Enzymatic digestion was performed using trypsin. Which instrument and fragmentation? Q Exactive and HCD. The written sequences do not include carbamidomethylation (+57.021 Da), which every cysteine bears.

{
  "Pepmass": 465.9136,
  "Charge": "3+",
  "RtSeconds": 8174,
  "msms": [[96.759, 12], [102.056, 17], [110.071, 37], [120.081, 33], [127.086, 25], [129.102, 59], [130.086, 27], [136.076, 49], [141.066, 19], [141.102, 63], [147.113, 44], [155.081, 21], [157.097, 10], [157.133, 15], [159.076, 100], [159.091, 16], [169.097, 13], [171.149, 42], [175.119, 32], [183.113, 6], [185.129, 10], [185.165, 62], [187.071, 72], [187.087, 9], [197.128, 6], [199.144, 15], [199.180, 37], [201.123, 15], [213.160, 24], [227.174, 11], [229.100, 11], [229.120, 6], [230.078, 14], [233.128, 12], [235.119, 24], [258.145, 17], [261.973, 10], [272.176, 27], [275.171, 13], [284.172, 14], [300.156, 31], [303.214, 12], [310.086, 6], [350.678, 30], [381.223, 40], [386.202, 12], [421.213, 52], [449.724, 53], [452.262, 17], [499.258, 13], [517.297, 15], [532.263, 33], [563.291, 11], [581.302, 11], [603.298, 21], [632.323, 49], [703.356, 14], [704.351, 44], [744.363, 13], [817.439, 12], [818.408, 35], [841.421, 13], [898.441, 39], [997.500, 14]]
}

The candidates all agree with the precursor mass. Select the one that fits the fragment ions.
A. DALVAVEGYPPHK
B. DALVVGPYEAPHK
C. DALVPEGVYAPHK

(B)

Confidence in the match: firm
Fragment matches: y1 at 147.11, y2 at 284.17, y3 at 381.22, y4 at 452.26, y5 at 581.30, y6 at 744.36, y7 at 841.42, y7^2 at 421.21, y8 at 898.44, y8^2 at 449.72, y9 at 997.50, y9^2 at 499.26, b2 at 187.07, b3 at 300.16, y1-H2O at 129.10, y1-NH3 at 130.09, y5-H2O at 563.29, a2 at 159.08, imm(E) at 102.06, imm(H) at 110.07, imm(Y) at 136.08